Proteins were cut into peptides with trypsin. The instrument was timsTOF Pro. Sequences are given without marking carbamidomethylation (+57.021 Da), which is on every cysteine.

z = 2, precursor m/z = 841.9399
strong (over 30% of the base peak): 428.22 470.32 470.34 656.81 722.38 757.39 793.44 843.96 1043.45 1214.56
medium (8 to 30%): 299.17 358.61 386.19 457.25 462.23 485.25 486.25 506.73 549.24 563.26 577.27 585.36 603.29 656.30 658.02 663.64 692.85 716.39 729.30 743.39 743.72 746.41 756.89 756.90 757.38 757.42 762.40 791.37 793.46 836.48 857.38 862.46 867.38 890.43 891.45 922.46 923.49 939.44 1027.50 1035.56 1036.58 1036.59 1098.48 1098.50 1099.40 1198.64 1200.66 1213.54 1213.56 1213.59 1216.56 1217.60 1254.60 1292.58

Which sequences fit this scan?
1. AVAGWYLEHADPLLK [firm]

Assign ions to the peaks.
299.17: b4, 470.34: y4, 485.25: b5, 585.36: y5, 692.85: y11++, 743.39: b7-H2O, 756.90: y13++, 793.46: y7, 890.43: b8, 1027.50: b9, 1198.64: y10, 1213.56: b11

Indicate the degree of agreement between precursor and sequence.
By calculation the m/z is 841.9487, which means an error of -10.4 ppm.

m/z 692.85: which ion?
m/z 692.85 is identified as y11++, representing the last 11 residues (WYLEHADPLLK), charge 2+.

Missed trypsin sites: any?
Zero.